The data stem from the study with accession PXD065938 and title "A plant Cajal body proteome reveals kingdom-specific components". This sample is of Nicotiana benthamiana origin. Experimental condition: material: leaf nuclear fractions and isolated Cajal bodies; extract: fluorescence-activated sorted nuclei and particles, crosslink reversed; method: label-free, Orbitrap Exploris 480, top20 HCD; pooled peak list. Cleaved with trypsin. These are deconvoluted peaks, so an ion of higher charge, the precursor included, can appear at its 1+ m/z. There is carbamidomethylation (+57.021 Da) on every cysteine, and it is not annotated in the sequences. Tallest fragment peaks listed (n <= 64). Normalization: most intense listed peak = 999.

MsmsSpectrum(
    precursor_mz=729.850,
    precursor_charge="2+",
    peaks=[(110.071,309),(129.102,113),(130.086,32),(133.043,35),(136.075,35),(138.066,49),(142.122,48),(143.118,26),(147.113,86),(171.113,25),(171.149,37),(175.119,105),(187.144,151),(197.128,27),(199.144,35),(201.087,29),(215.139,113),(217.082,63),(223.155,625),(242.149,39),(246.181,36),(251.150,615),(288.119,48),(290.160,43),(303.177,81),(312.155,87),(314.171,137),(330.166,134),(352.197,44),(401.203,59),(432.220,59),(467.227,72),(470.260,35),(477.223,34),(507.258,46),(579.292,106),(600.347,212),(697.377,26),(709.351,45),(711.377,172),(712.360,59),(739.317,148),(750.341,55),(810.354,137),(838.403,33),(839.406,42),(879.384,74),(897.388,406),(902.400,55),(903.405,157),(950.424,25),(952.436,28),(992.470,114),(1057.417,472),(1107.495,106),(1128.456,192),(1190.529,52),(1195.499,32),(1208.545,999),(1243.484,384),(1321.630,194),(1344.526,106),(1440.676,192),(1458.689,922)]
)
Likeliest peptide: HITDLENECTVK, confident, 99%
Molecular formula: C60H99N17O23S
Calculated mass: 1457.6820 Da
Share of listed intensity explained: 54%
Observed mass: 1457.685 Da
Order taken from the database: N7-E8, C9-T10
Fragment annotation: 147.113 (y1); 246.181 (y2); 507.258 (y4); 750.341 (y6); 879.384 (y7); 992.470 (y8); 1107.495 (y9); 1208.545 (y10); 1321.630 (y11); 251.150 (b2); 352.197 (b3); 467.227 (b4); 709.351 (b6); 952.436 (b8); 129.102 (y1-H2O); 130.086 (y1-NH3); 1190.529 (y10-H2O); 1195.499 (b10-H2O); 223.155 (a2); 1458.689 (p); 312.155 (ITD-H2O internal); 330.166 (ITD internal); 110.071 (imm. H); 133.043 (imm. C(cam))